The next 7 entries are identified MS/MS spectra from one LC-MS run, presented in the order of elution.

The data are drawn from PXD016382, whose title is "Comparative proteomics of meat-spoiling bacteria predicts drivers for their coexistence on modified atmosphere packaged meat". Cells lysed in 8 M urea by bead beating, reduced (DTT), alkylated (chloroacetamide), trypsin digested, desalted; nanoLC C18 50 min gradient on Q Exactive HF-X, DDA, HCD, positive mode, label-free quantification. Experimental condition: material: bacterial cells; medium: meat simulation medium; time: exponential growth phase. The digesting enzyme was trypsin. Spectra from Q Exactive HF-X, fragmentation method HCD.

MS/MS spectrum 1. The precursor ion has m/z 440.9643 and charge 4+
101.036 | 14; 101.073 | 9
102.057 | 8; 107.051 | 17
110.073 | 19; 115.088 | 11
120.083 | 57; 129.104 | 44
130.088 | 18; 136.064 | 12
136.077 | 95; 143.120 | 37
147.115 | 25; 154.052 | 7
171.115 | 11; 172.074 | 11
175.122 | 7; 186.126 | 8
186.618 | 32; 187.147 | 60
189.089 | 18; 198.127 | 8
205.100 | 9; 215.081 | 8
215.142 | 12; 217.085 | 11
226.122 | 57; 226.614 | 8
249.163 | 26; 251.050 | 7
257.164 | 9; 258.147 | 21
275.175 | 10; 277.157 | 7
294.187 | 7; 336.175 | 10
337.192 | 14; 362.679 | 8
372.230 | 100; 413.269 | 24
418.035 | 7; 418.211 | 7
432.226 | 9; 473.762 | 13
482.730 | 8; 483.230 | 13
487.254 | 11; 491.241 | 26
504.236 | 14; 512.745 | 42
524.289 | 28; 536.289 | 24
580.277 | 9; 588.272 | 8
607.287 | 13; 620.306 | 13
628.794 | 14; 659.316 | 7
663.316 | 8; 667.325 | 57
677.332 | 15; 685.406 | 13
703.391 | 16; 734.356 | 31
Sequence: [Carbamyl]-GNVAHHHIDYSDPQK
Posterior probability: 0.85
Error: +14.4 ppm
Protein: DsbA family protein (RAK27_08750, A0AAW9JT19)
Residues: 76-90
Neutral mass: 1759.828 Da
Fragment annotation: 101.036 [b(1)] | 101.073 [immonium Q] | 110.073 [immonium H] | 129.104 [y(1)-18] | 130.088 [y(1)-17] | 136.077 [immonium Y] | 147.115 [y(1)] | 186.618 [y(3)^2] | 215.081 [b(2)] | 257.164 [y(2)-18] | 258.147 [y(2)-17] | 275.175 [y(2)] | 362.679 [y(12)^4] | 372.230 [y(3)] | 483.230 [int(AHHH)] | 487.254 [y(4)] | 504.236 [b(5)-18] | 512.745 [b(9)^2] | 620.306 [y(10)^2] | 628.794 [b(11)-18^2] | 659.316 [b(6)]

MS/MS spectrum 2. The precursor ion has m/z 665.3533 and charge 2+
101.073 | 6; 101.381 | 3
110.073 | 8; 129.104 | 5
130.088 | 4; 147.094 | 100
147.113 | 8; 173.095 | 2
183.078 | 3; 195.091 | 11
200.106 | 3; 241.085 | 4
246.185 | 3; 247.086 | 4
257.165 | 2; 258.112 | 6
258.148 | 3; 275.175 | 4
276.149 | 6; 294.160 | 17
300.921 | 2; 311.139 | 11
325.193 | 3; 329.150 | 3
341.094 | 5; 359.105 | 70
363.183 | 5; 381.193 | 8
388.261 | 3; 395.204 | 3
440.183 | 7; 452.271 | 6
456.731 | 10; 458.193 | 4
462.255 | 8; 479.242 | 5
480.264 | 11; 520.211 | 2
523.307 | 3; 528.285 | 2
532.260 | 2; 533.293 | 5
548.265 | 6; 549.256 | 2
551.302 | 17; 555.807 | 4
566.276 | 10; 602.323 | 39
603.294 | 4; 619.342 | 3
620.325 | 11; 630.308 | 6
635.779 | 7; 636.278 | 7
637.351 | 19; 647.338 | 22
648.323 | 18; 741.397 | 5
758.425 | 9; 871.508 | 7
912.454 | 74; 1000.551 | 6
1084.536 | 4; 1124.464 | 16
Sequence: EAQEIQNQIQK with an M+1 precursor
Posterior probability: 0.90
Protein: AAA family ATPase (RAK27_15585, A0AAW9JU43)
Residues: 250-260
Neutral mass: 1328.692 Da (M+1 peak)
Fragment annotation: 101.073 [immonium Q] | 129.104 [y(1)-18] | 130.088 [y(1)-17] | 147.113 [y(1)] | 173.095 [a(2)] | 183.078 [b(2)-18] | 257.165 [y(2)-18] | 258.148 [y(2)-17] | 275.175 [y(2)] | 311.139 [b(3)-18] | 329.150 [b(3)] | 388.261 [y(3)] | 440.183 [b(4)-18] | 458.193 [b(4)] | 555.807 [y(9)-18^2] | 741.397 [y(6)-17] | 758.425 [y(6)] | 871.508 [y(7)] | 1000.551 [y(8)]

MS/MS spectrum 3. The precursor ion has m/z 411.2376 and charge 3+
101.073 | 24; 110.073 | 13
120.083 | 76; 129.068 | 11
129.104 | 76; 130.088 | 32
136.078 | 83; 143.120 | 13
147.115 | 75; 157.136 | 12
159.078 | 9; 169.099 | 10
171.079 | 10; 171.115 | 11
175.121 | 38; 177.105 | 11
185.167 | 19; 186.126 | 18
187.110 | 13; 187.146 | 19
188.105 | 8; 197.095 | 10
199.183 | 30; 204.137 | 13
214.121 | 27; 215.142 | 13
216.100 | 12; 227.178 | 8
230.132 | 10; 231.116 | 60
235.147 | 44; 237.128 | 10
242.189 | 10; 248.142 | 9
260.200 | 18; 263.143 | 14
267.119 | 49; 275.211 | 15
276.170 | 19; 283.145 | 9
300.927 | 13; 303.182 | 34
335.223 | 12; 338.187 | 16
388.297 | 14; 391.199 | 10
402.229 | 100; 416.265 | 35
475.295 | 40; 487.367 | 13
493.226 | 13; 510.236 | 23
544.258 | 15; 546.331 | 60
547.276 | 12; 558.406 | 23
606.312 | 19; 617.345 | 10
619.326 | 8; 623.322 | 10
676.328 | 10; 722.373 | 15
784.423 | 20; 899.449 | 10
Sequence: NTDDVQAVIKK with an M+1 precursor
Posterior probability: 0.90
Protein: DNA topoisomerase 1 (topA, A0AAW9K402)
Residues: 221-231
Neutral mass: 1230.691 Da (M+1 peak)
Fragment annotation: 101.073 [immonium Q] | 129.104 [y(1)-18] | 130.088 [y(1)-17] | 147.115 [y(1)] | 188.105 [a(2)] | 216.100 [b(2)] | 275.211 [y(2)] | 335.223 [y(6)-17^2] | 388.297 [y(3)] | 487.367 [y(4)] | 558.406 [y(5)]

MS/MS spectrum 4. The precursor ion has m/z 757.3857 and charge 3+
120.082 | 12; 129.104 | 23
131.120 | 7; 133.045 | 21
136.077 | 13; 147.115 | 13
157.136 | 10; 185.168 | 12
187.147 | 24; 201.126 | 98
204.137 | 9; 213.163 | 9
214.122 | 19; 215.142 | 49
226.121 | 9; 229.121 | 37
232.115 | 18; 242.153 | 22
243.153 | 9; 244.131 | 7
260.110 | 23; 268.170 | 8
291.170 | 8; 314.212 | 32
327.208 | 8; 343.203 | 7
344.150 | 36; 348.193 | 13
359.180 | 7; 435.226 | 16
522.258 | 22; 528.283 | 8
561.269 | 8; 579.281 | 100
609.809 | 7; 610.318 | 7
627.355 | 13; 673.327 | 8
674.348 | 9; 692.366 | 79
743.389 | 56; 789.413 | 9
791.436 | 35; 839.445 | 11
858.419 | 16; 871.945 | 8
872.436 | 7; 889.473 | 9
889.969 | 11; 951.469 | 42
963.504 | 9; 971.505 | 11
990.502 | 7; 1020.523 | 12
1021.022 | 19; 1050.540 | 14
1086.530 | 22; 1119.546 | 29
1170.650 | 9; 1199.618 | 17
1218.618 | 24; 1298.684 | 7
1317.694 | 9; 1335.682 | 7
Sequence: DIDFTVNKGEVVC[Carbamidomethyl]VIGSSGSGK with an M+2 precursor
Posterior probability: 0.99
Protein: Amino acid ABC transporter ATP-binding protein (RAK27_03910, A0AAW9JZP8)
Residues: 22-43
Neutral mass: 2269.135 Da (M+2 peak)
Fragment annotation: 120.082 [immonium F] | 129.104 [y(1)-18] | 133.045 [immonium C(cam)] | 147.115 [y(1)] | 185.168 [int(VI-28)] | 201.126 [a(2)] | 204.137 [y(2)] | 213.163 [int(VI)] | 214.122 [int(VN)] | 229.121 [b(2)] | 232.115 [int(VC[Carbamidomethyl]-28)] | 260.110 [int(VC[Carbamidomethyl])] | 291.170 [y(3)] | 344.150 [b(3)] | 348.193 [y(4)] | 359.180 [int(VVC[Carbamidomethyl])] | 435.226 [y(5)] | 522.258 [y(6)] | 561.269 [y(7)-18] | 579.281 [y(7)] | 609.809 [b(11)^2] | 673.327 [b(6)-18] | 692.366 [y(8)] | 789.413 [y(16)^2] | 791.436 [y(9)] | 889.473 [y(18)^2] | 889.969 [y(18)^2 iso1] | 951.469 [y(10)] | 990.502 [b(9)] | 1020.523 [y(20)^2] | 1021.022 [y(20)^2 iso1] | 1050.540 [y(11)] | 1119.546 [b(10)] | 1218.618 [b(11)] | 1317.694 [b(12)] | 1335.682 [y(14)]

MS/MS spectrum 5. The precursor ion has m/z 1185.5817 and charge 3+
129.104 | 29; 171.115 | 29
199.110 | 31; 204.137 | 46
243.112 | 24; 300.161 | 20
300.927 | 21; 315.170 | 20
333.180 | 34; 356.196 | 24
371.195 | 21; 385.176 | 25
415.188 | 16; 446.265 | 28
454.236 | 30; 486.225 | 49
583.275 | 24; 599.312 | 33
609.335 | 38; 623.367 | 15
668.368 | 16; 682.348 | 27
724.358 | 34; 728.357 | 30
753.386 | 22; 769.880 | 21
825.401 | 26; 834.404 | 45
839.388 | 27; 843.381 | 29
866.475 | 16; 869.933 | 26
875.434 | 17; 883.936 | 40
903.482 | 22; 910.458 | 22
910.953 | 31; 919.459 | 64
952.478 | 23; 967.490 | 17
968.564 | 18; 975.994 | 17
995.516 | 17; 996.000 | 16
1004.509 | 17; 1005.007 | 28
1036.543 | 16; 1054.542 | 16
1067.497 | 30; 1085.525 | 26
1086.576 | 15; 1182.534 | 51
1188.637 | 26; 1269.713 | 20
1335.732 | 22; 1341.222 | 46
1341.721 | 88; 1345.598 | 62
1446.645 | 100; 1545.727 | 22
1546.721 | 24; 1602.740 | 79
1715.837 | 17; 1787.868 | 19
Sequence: TPTADLEDNKPGLADEVALGVTYDDLDDYLEGK with an M+2 precursor
Posterior probability: 0.98
Neutral mass: 3553.723 Da (M+2 peak)
Fragment annotation: 129.104 [y(1)-18] | 171.115 [a(2)] | 199.110 [b(2)] | 204.137 [y(2)] | 300.161 [b(3)] | 315.170 [y(3)-18] | 333.180 [y(3)] | 371.195 [b(4)] | 385.176 [int(PTAD)] | 415.188 [int(ADEV)] | 446.265 [y(4)] | 454.236 [int(PGLAD)] | 486.225 [b(5)] | 583.275 [b(11)-17^2] | 599.312 [b(6)] | 609.335 [y(5)] | 724.358 [y(6)] | 728.357 [b(7)] | 769.880 [b(15)^2] | 825.401 [b(16)-18^2] | 834.404 [b(16)^2] | 839.388 [y(7)] | 843.381 [b(8)] | 875.434 [b(17)-17^2] | 883.936 [b(17)^2] | 910.458 [b(18)-18^2] | 910.953 [b(18)-17^2] | 919.459 [b(18)^2] | 952.478 [y(8)] | 967.490 [b(19)-17^2] | 975.994 [b(19)^2] | 995.516 [b(20)-18^2] | 996.000 [b(20)-17^2] | 1004.509 [b(20)^2] | 1005.007 [b(20)^2 iso1] | 1067.497 [y(9)] | 1085.525 [b(10)] | 1182.534 [y(10)] | 1345.598 [y(11)] | 1446.645 [y(12)] | 1545.727 [b(29)-17^2] | 1602.740 [y(14)] | 1715.837 [y(15)]

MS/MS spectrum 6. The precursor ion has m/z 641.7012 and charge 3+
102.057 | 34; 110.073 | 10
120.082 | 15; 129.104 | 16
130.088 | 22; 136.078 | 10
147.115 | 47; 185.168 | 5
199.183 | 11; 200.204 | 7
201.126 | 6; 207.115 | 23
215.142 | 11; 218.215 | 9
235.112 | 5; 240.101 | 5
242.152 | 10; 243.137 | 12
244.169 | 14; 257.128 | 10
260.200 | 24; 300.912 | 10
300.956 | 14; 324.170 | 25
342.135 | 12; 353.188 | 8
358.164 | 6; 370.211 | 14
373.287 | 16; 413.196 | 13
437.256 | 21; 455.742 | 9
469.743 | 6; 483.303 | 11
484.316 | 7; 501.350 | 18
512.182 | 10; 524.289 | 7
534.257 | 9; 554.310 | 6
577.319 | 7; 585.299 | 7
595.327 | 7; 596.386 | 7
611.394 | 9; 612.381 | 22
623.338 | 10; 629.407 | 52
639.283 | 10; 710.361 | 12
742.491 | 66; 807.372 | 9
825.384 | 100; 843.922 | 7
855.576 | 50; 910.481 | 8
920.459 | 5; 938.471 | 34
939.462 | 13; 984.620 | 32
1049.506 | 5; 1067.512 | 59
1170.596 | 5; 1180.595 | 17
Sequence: SVHLSADDIELIQQLLK with an M+1 precursor
Posterior probability: 0.99
Protein: PTS sugar transporter subunit IIB (RAK27_00270, A0AAW9JP29)
Residues: 119-135
Neutral mass: 1922.082 Da (M+1 peak)
Fragment annotation: 102.057 [immonium E] | 110.073 [immonium H] | 129.104 [y(1)-18] | 130.088 [y(1)-17] | 147.115 [y(1)] | 201.126 [int(LS)] | 215.142 [int(IE-28)] | 242.152 [int(IQ)] | 243.137 [int(IE)] | 257.128 [int(QQ)] | 260.200 [y(2)] | 324.170 [b(3)] | 358.164 [int(DIE)] | 370.211 [int(IQQ)] | 373.287 [y(3)] | 413.196 [b(8)^2] | 437.256 [b(4)] | 469.743 [b(9)^2] | 484.316 [y(4)-17] | 501.350 [y(4)] | 524.289 [b(5)] | 534.257 [b(10)^2] | 577.319 [b(6)-18] | 595.327 [b(6)] | 612.381 [y(5)-17] | 629.407 [y(5)] | 710.361 [b(7)] | 742.491 [y(6)] | 807.372 [b(8)-18] | 825.384 [b(8)] | 855.576 [y(7)] | 920.459 [b(9)-18] | 938.471 [b(9)] | 984.620 [y(8)] | 1049.506 [b(10)-18] | 1067.512 [b(10)] | 1180.595 [b(11)]

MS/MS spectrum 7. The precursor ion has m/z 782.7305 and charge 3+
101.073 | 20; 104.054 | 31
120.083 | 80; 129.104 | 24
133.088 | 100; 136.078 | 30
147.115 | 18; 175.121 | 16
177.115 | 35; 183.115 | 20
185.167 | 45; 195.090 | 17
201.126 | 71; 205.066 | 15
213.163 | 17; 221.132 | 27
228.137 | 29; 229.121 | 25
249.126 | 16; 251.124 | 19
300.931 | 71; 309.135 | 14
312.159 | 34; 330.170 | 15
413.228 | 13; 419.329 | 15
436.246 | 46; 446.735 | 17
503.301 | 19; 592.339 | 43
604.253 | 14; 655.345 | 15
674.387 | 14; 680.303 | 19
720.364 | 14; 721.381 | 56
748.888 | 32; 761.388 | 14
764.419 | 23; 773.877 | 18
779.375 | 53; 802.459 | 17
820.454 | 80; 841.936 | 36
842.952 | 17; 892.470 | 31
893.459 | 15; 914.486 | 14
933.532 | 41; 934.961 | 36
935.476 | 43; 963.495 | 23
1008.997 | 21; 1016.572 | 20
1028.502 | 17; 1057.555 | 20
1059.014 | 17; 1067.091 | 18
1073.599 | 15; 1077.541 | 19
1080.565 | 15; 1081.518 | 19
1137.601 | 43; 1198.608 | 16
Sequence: GHNLEEVLANMGM[Oxidation]IVEGVSTTK with an M+1 precursor
Posterior probability: 0.95
Protein: Glycerol-3-phosphate dehydrogenase [NAD(P)+] (gpsA, A0AAW9K1S8)
Residues: 268-289
Neutral mass: 2345.170 Da (M+1 peak)
Fragment annotation: 104.054 [immonium M] | 129.104 [y(1)-18] | 147.115 [y(1)] | 195.090 [b(2)] | 309.135 [b(3)] | 436.246 [y(4)] | 446.735 [b(8)^2] | 592.339 [y(6)] | 680.303 [b(6)] | 721.381 [y(7)] | 779.375 [b(7)] | 820.454 [y(8)] | 892.470 [b(8)] | 933.532 [y(9)] | 963.495 [b(9)] | 1016.572 [y(10)-64] | 1073.599 [y(11)-64] | 1077.541 [b(10)] | 1080.565 [y(10)] | 1137.601 [y(11)]